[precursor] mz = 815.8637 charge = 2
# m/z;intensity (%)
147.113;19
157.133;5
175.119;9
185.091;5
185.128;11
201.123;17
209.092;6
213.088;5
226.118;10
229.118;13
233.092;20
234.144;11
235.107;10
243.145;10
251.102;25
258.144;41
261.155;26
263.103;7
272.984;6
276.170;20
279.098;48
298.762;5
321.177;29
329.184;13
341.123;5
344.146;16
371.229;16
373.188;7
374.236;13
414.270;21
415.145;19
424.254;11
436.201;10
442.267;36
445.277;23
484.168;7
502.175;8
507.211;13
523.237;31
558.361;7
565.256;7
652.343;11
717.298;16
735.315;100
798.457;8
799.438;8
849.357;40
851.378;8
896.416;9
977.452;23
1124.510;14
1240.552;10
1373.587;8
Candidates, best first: {"YDLDFKNPDSDSSK": "confident"}
PTMs: none | Molecular formula: C70H103N17O28 | Precursor error: -1.8 ppm | Explained intensity: 59% | Backbone bonds with an ion: 10 of 13 | Protein: Enolase (MMYC01_204193, A0A175W3F4) | Protein positions: 260-273 | Taxon: Madurella mycetomatis | Order not shown by the fragments: Y1-D2, L3-D4, P8-D9
What each peak is:
- 735.315: y7
- 279.098: b2
- 849.357: y8
- 523.237: y5
- 321.177: y3
- 251.102: a2
- 977.452: y9
- 276.170: int. FK
- 147.113: y1
- 415.145: int. PDSD
- 201.123: int. DL-CO
- 717.298: y7-H2O
- 344.146: int. DLD
- 1124.510: y10
- 507.211: b4
- 229.118: int. DL
- 234.144: y2
- 436.201: y4
- 235.107: int. DF-CO
- 243.145: int. KN
- 896.416: b7
- 502.175: int. PDSDS
- 263.103: int. DF
- 185.091: int. PD-CO
- 213.088: int. PD

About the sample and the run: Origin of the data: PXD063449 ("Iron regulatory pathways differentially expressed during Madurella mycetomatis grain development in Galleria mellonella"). The analysed material came from Madurella mycetomatis. Sample details: strain: MM55; material: mycelia; treatment: iron limitation; time: 7 days; medium: iron-deplete yeast nitrogen base with glucose and glutamine, pH 6.5; extract: SDS lysate, FASP tryptic digest. Proteins were cut into peptides with trypsin. Instrument used: Q Exactive. Fragmentation used: HCD.